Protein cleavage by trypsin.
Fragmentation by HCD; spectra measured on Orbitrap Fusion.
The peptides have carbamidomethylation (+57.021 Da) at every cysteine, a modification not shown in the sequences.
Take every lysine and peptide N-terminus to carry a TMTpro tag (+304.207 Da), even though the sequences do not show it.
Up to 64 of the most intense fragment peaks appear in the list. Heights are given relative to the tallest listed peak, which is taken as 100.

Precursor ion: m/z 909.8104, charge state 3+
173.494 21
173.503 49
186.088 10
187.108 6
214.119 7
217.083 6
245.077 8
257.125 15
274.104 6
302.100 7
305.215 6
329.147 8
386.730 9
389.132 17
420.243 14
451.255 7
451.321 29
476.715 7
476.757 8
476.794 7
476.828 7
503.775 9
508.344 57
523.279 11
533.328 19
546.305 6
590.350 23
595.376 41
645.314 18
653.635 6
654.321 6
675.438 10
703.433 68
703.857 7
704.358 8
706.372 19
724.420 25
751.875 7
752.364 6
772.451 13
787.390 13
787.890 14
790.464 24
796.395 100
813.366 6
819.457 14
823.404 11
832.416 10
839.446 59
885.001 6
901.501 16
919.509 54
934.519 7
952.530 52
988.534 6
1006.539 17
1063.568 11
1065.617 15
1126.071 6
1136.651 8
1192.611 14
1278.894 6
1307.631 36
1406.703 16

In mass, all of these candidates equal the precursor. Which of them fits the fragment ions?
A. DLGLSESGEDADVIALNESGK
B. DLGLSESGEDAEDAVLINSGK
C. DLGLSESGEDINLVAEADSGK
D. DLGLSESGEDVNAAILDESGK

It's D: DLGLSESGEDVNAAILDESGK.

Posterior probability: 0.99
Identified fragments:
| m/z | ion |
|---|---|
| 186.088 | internal-NA |
| 214.119 | internal-VN |
| 217.083 | internal-SE |
| 245.077 | internal-ED |
| 257.125 | internal-NAA |
| 274.104 | internal-ESG |
| 302.100 | internal-GED |
| 305.215 | whole tag |
| 329.147 | internal-DVN |
| 389.132 | internal-SGED |
| 420.243 | b(1)+ |
| 451.321 | y(1)+ |
| 508.344 | y(2)+ |
| 533.328 | b(2)+ |
| 590.350 | b(3)+ |
| 595.376 | y(3)+ |
| 675.438 | a(4)+ |
| 703.433 | b(4)+ |
| 724.420 | y(4)+ |
| 772.451 | b(5)-H2O+ |
| 790.464 | b(5)+ |
| 839.446 | y(5)+ |
| 901.501 | b(6)-H2O+ |
| 919.509 | b(6)+ |
| 934.519 | y(6)-H2O+ |
| 952.530 | y(6)+ |
| 988.534 | b(7)-H2O+ |
| 1006.539 | b(7)+ |
| 1063.568 | b(8)+ |
| 1065.617 | y(7)+ |
| 1136.651 | y(8)+ |
| 1192.611 | b(9)+ |
| 1307.631 | b(10)+ |
| 1406.703 | b(11)+ |